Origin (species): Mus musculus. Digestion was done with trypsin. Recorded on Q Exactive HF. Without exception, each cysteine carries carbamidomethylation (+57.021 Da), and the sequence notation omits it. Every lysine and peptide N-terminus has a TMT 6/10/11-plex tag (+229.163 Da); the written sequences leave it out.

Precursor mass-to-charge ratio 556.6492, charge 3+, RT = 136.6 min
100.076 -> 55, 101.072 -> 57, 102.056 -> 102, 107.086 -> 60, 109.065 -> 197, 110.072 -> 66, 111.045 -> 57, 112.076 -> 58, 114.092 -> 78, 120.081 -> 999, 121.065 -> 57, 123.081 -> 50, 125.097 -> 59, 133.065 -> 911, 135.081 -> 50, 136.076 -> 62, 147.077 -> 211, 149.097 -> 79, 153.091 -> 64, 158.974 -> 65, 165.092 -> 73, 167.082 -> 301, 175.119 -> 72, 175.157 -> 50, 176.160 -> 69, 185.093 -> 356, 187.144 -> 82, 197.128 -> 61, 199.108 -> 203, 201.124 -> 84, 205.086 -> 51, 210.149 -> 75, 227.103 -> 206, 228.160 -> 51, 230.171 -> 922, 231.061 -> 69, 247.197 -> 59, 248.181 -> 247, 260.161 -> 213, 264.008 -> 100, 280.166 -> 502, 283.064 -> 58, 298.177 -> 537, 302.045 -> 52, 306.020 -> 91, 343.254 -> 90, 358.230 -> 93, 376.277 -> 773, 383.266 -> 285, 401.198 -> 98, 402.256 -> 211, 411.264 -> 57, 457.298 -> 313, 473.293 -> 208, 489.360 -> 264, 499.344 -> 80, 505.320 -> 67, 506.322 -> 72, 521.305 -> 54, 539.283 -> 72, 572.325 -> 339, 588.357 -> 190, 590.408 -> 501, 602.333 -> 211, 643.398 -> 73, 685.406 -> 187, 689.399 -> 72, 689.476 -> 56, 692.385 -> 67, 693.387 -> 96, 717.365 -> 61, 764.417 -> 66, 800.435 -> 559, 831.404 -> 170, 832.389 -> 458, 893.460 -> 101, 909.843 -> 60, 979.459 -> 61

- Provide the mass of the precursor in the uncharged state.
  1666.926 Da, where the mass equals 3 times (m/z − 1.00728).

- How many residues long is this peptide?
  Length: 11 residues.

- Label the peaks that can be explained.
  376.28 -> y_1 +K, 489.36 -> y_2 +L, 590.41 -> y_3 +T, 689.48 -> y_4 +V, 402.26 -> b_2 +TA, 473.29 -> b_3 +A, 602.33 -> b_4 +E, 717.37 -> b_5 +N(deam), 832.39 -> b_6 +D, 979.46 -> b_7 +F, 102.06 -> imm E, 120.08 -> imm F, 230.17 -> whole tag

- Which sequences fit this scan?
  TAAEN(deam)DFVTLK (confidence 0.99)

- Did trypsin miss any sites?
  It has none.

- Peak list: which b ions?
  b2, b3, b4, b5, b6 and b7.

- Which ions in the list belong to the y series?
  y1, y2, y3 and y4.